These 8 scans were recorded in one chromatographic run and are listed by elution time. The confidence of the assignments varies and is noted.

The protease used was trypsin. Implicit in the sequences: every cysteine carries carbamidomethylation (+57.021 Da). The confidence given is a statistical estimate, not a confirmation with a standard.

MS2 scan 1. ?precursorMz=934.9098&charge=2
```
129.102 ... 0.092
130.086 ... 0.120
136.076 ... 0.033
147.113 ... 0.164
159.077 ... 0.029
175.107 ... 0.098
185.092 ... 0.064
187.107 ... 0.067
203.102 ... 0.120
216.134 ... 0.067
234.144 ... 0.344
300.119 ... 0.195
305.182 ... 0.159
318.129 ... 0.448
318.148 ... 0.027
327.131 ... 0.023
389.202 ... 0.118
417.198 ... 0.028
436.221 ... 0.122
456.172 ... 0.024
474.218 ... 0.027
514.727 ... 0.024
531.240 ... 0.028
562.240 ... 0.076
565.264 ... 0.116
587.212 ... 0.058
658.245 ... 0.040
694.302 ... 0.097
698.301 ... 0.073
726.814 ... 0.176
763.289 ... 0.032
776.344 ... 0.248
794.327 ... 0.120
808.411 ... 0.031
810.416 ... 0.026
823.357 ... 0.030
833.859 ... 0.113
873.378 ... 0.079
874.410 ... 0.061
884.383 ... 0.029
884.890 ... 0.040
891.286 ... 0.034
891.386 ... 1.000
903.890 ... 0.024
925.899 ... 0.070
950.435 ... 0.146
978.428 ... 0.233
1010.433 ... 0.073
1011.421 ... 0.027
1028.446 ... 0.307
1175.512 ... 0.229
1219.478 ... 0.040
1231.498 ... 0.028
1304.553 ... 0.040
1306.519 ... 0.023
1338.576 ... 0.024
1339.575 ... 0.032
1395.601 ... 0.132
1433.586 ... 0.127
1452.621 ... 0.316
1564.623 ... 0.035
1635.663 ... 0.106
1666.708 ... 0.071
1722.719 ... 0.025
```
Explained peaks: 891.39 is y8 | 1452.62 is y13 | 1028.45 is y9 | 776.34 is y14^2 | 1175.51 is y10 | 726.81 is y13^2 | 147.11 is y1 | 1395.60 is y12 | 436.22 is y4 | 130.09 is y1-NH3 | 794.33 is y7 | 565.26 is y5 | 833.86 is y15^2 | 129.10 is y1-H2O | 873.38 is y8-H2O | 1010.43 is y9-H2O | 698.30 is y12^2 | 1666.71 is y15 | 136.08 is imm(Y) | 1339.58 is y11 iso1 | 1011.42 is y9-NH3 | 1338.58 is y11 | 514.73 is y9^2 | 456.17 is internal-PNDE | 327.13 is internal-PND
Likeliest peptide: AQDVGGYFHPNDEM[Oxidation]AAK selected as M+3
Assignment confidence: likely
Other candidates: AQ[Deamidated]DVGGYFHPNDEM[Oxidation]AAK selected as M+2 (long shot)
Measured neutral mass: 1867.805 Da (M+3 peak)

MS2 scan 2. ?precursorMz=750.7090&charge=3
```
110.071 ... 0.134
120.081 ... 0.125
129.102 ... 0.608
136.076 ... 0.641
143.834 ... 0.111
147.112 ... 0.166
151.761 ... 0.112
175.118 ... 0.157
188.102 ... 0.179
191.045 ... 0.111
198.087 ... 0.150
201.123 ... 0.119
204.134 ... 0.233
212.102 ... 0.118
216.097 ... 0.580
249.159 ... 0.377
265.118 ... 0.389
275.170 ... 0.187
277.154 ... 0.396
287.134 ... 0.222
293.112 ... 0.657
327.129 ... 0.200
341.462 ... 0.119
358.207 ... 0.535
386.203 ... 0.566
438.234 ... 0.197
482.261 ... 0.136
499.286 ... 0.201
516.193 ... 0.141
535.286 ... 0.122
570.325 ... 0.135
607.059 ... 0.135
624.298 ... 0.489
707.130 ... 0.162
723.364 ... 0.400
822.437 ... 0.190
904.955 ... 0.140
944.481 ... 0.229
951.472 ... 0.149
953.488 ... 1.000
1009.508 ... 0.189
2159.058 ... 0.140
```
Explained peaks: 953.49 is y17^2 | 293.11 is internal-Q[Deamidated]Y | 136.08 is imm(Y) | 129.10 is y1-H2O | 216.10 is b2 | 624.30 is y6 | 723.36 is y7 | 265.12 is internal-TY | 204.13 is y2 | 944.48 is y17-H2O^2 | 327.13 is b3-H2O | 438.23 is y4 | 822.44 is y8 | 275.17 is y3 | 188.10 is a2 | 147.11 is y1 | 198.09 is b2-H2O | 951.47 is y9 | 904.96 is y16^2 | 110.07 is imm(H) | 212.10 is internal-PN
Likeliest peptide: NTEPNTHTYKLEVVGQ[Deamidated]YAGK
Assignment confidence: near certain
Theoretical neutral mass: 2249.0964 Da
Bond coverage: 11 of 19
Measured neutral mass: 2249.105 Da

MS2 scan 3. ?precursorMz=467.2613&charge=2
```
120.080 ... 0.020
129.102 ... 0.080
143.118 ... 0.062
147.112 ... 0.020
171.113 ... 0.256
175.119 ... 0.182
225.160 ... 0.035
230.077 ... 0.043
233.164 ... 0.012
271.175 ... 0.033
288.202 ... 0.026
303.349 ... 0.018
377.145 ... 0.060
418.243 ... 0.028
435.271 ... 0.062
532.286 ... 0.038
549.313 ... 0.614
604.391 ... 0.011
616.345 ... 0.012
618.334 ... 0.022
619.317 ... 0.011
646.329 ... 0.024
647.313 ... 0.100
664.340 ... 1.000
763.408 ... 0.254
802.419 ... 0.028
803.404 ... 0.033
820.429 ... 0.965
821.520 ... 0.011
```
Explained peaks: 664.34 is y5 | 820.43 is y7 | 549.31 is y4 | 171.11 is b2 | 763.41 is y6 | 175.12 is y1 | 647.31 is y5-NH3 | 435.27 is y3 | 143.12 is a2 | 377.15 is internal-N[Deamidated]NF | 230.08 is internal-N[Deamidated]N | 532.29 is y4-NH3 | 803.40 is y7-NH3 | 271.18 is y2-NH3 | 418.24 is y3-NH3 | 288.20 is y2 | 120.08 is imm(F)
Likeliest peptide: IGVN[Deamidated]NFIR
Assignment confidence: near certain
Theoretical neutral mass: 932.5080 Da
Bond coverage: 7 of 7
Measured neutral mass: 932.508 Da

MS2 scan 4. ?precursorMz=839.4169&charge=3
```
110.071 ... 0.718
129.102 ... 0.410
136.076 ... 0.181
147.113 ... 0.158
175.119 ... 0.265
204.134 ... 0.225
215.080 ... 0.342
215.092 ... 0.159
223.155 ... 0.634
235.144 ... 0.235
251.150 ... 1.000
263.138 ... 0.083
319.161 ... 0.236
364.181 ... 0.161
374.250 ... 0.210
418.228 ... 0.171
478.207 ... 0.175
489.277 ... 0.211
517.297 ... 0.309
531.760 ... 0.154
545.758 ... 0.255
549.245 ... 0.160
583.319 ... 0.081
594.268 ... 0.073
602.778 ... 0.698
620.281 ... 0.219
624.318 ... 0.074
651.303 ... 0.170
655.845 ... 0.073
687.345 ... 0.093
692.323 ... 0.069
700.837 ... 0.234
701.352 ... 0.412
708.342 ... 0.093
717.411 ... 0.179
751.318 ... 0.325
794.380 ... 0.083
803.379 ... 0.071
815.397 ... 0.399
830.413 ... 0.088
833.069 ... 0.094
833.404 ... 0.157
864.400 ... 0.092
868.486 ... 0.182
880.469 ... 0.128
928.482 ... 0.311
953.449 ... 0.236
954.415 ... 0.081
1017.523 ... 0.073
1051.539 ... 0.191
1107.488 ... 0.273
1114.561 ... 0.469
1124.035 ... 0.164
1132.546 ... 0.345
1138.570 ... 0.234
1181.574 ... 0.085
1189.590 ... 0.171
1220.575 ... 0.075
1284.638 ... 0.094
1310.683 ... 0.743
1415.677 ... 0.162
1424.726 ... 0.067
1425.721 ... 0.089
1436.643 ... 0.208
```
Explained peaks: 251.15 is b2 | 1310.68 is y11 | 110.07 is imm(H) | 602.78 is b10^2 | 223.16 is a2 | 1114.56 is y9 | 701.35 is y6 | 815.40 is y7 | 1132.55 is y19^2 | 928.48 is y8 | 175.12 is y1 | 545.76 is b9^2 | 953.45 is b8 | 700.84 is b12^2 | 489.28 is y4 | 374.25 is y3 | 651.30 is b11^2 | 1124.04 is y19-NH3^2 | 364.18 is b3-H2O | 833.40 is prec-NH3^3 iso1 | 833.07 is prec-NH3^3 | 1425.72 is y12 iso1 | 624.32 is b5 | 594.27 is b10-NH3^2 | 655.85 is y11^2 | 692.32 is b12-NH3^2 | 1424.73 is y12
Likeliest peptide: HLMEISQNHNPVWINPDDAKR selected as M+2
Assignment confidence: near certain
Theoretical neutral mass: 2513.2234 Da
Bond coverage: 13 of 20
Measured neutral mass: 2515.229 Da (M+2 peak)

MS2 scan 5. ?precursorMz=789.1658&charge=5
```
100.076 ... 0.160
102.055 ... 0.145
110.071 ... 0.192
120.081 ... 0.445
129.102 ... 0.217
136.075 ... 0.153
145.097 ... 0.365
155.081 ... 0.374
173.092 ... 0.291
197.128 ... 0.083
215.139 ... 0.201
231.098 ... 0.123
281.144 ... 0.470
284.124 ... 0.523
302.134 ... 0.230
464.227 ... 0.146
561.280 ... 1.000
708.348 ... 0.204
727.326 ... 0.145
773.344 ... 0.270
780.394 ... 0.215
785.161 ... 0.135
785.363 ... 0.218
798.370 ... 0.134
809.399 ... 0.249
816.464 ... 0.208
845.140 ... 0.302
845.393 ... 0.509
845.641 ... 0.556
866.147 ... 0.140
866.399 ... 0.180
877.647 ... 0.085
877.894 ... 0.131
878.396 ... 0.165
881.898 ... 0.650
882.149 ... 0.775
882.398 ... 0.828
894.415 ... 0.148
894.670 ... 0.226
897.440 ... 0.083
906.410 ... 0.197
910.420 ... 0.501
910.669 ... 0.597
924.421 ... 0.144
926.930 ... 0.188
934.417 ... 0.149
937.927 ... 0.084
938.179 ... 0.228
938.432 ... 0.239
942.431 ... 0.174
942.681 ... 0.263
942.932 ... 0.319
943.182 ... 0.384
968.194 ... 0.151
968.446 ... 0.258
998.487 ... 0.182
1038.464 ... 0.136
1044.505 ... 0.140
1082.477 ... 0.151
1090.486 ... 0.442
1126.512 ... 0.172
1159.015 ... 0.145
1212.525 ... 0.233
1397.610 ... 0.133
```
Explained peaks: 561.28 is y5 | 284.12 is b3-H2O | 281.14 is y5^2 | 120.08 is imm(F) | 1090.49 is y20^2 | 155.08 is b2-H2O | 145.10 is a2 | 173.09 is b2 | 809.40 is y7 | 1212.53 is y11 | 302.13 is b3 | 785.36 is prec-NH3^5 iso1 | 708.35 is y6 | 906.41 is y8-H2O | 110.07 is imm(H) | 1126.51 is y31^3 | 464.23 is y4 | 102.06 is imm(E) | 727.33 is y20^3 | 1159.02 is y21^2 | 924.42 is y8 | 1038.46 is y9 | 785.16 is prec-NH3^5 | 1397.61 is y13
Likeliest peptide: ATEIM[Oxidation]GGDFTKENLVHPNDDVNKGQSSNDTFPTGMR selected as M+3
Assignment confidence: very likely
Theoretical neutral mass: 3937.7847 Da
Bond coverage: 13 of 35
Measured neutral mass: 3940.793 Da (M+3 peak)

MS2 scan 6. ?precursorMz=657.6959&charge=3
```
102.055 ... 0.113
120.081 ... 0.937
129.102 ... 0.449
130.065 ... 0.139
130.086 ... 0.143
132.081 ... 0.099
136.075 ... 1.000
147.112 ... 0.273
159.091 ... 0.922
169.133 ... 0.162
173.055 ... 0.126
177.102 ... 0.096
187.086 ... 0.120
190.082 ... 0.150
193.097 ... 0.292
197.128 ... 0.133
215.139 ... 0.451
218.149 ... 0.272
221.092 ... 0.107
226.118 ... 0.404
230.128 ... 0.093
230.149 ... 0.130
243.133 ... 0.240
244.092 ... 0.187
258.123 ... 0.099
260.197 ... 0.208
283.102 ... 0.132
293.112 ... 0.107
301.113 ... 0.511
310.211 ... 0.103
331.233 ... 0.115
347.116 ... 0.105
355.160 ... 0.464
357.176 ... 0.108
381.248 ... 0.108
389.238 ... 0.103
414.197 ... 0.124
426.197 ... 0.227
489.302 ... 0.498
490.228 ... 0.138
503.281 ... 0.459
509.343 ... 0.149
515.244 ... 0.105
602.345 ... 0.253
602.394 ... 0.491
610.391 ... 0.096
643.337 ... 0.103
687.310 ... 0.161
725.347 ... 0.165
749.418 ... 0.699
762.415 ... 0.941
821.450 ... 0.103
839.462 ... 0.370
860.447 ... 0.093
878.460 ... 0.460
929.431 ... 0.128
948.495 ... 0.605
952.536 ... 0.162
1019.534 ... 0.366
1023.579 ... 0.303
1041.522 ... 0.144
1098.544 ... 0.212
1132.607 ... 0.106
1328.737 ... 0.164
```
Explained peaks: 762.42 is y7 | 159.09 is imm(W) | 948.50 is y8 | 301.11 is b3 | 489.30 is y5 | 215.14 is internal-IT | 129.10 is y1-H2O | 839.46 is b8 | 1019.53 is y9 | 1023.58 is b10 | 147.11 is y1 | 218.15 is y2 | 1328.74 is y12 | 169.13 is internal-PV-CO | 952.54 is b9 | 130.09 is y1-NH3 | 197.13 is internal-PV | 283.10 is b3-H2O | 230.15 is internal-TK | 173.06 is b2 | 414.20 is b4 | 331.23 is y3 | 381.25 is internal-PVIA | 1132.61 is y10 | 515.24 is b5 | 347.12 is internal-WC | 821.45 is b8-H2O | 310.21 is internal-PVI | 643.34 is b6 | 258.12 is internal-AW | 230.13 is internal-AW-CO
Likeliest peptide: N[Deamidated]GQITKPVIAWCIGTIAK
Assignment confidence: near certain
Theoretical neutral mass: 1970.0659 Da
Bond coverage: 13 of 17
Measured neutral mass: 1970.066 Da

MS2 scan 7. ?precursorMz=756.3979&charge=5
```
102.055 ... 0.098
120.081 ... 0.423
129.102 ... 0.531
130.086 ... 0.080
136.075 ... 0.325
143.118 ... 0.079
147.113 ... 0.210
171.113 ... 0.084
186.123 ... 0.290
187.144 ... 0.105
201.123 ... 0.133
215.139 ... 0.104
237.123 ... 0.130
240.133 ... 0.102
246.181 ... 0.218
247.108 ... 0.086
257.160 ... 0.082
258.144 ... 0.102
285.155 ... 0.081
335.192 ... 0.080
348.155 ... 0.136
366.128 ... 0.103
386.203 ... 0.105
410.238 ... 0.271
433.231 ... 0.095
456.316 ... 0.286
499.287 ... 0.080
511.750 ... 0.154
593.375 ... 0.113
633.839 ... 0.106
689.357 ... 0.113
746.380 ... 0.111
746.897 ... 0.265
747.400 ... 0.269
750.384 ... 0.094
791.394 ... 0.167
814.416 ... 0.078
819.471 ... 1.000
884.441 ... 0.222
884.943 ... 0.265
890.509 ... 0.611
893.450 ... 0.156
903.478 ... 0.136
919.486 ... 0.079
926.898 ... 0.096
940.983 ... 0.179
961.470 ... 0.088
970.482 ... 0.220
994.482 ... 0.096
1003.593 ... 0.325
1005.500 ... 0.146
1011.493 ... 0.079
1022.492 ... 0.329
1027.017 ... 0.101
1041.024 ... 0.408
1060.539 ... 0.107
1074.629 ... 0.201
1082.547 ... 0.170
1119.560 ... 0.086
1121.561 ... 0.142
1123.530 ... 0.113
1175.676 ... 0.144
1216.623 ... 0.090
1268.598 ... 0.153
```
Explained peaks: 819.47 is y7 | 890.51 is y8 | 129.10 is y1-H2O | 120.08 is imm(F) | 1022.49 is b9 | 1003.59 is y9 | 136.08 is imm(Y) | 456.32 is y4 | 410.24 is y7^2 | 970.48 is b17^2 | 246.18 is y2 | 147.11 is y1 | 1074.63 is y10 | 1082.55 is b19-NH3^2 | 893.45 is b8 | 511.75 is b9^2 | 1175.68 is y11 | 1121.56 is b10 | 201.12 is internal-VT | 689.36 is b6 | 593.38 is y5 | 746.38 is b7 | 386.20 is internal-QGVT | 187.14 is internal-TI-CO | 215.14 is internal-TI | 258.14 is internal-GVT | 240.13 is internal-GVT-H2O | 1027.02 is b18^2 | 102.06 is imm(E) | 961.47 is b17-H2O^2 | 1119.56 is b20^2 | 171.11 is b2 | 257.16 is a3 | 285.16 is b3 | 130.09 is y1-NH3 | 143.12 is a2
Likeliest peptide: LGNKFEGFEVFTTRPDTIQGVTYTALAPEHPIVK selected as M+2
Assignment confidence: likely
Other candidates: LGNKFEGFEVFTTRPDTIQ[Deamidated]GVTYTALAPEHPIVK selected as M+1 (long shot)
Measured neutral mass: 3776.953 Da (M+2 peak)

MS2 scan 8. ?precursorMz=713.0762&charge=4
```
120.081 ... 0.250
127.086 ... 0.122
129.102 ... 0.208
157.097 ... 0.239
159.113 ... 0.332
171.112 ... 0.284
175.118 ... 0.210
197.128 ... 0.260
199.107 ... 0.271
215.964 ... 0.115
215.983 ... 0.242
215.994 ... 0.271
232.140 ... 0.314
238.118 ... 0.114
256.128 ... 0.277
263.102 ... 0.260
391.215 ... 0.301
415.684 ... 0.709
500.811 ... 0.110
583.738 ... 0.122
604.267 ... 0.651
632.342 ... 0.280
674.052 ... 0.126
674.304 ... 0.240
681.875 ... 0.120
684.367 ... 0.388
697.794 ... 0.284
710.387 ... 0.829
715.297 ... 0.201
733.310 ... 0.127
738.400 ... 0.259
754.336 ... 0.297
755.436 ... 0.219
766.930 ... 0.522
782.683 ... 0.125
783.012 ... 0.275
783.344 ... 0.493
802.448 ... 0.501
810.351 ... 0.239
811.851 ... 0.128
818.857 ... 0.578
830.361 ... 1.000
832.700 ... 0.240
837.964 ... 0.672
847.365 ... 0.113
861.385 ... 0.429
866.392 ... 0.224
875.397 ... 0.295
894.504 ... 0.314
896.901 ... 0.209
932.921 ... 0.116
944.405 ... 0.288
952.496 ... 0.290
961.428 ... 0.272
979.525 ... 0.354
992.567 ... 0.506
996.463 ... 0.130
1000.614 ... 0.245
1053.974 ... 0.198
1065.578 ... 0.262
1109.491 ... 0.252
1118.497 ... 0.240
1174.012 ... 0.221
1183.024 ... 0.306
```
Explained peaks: 830.36 is y7 | 415.68 is y7^2 | 604.27 is y5 | 232.14 is y2 | 754.34 is y13^2 | 944.41 is y8 | 697.79 is y12^2 | 256.13 is internal-GPT | 1109.49 is y19-NH3^2 | 674.30 is y23^4 iso1 | 157.10 is b2 | 866.39 is y15-NH3^2 | 1174.01 is y20-NH3^2 | 175.12 is y1 | 129.10 is a2 | 715.30 is y6-H2O | 733.31 is y6 | 674.05 is y23^4 | 238.12 is internal-GPT-H2O
Likeliest peptide: VGPTMEEDELIQLIDALNPENEEGR, carrying a calcium ion in place of two protons (+37.947 Da) at an undetermined site
Assignment confidence: toss-up
Measured neutral mass: 2848.276 Da